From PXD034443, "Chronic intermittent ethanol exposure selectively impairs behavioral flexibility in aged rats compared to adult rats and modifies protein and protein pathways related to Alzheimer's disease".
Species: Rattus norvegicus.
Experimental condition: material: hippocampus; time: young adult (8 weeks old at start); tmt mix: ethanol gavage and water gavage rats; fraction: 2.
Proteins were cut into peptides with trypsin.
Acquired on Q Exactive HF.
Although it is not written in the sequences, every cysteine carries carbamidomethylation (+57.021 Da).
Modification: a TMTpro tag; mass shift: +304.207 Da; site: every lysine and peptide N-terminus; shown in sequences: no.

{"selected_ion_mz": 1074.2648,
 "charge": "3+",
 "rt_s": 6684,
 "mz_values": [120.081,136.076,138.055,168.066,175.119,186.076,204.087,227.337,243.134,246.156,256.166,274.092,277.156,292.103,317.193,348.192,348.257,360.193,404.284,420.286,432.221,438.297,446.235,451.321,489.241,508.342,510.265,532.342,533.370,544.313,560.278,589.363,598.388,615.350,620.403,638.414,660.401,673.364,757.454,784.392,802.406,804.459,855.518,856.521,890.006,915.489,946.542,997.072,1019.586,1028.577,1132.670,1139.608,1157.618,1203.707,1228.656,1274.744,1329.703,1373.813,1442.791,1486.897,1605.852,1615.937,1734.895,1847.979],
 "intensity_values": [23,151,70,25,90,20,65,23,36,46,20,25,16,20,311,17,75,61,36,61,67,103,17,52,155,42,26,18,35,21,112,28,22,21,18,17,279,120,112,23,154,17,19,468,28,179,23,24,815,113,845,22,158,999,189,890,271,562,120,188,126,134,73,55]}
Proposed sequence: VGAGAPVYLAAVLEYLTAEILELAGN(+0.98)AAR
Estimated probability: 99%
Close rivals: none
Modified residues: deamidation on N26; Formula: C141[13C]7H239N33[15N]2O44; Calculated mass: 3219.7716 Da; Error: +0.3 ppm; Explained intensity: 90%; Backbone bonds with an ion: 27 of 28; Neutral mass: 3219.773 Da; Residues the ladder does not order: G2-A3
Labelled peaks: {"imm(Y)": 136.076, "y1": 175.119, "internal LE": 243.134, "y2": 246.156, "internal LAA": 256.166, "internal YL": 277.156, "y3": 317.193, "internal YLA": 348.192, "internal PVY": 360.193, "b1": 404.284, "y4": 432.221, "y5": 489.241, "b3": 532.342, "internal PVYLA": 544.313, "y6": 560.278, "b4": 589.363, "internal PVYLAA": 615.350, "b5": 660.401, "y7": 673.364, "b6": 757.454, "y8-H2O": 784.392, "y8": 802.406, "b7": 856.521, "y9": 915.489, "b8": 1019.586, "y10": 1028.577, "b9": 1132.670, "y11-H2O": 1139.608, "y11": 1157.618, "b10": 1203.707, "y12": 1228.656, "b11": 1274.744, "y13": 1329.703, "b12": 1373.813, "y14": 1442.791, "b13": 1486.897, "y15": 1605.852, "b14": 1615.937, "y16": 1734.895, "y17": 1847.979}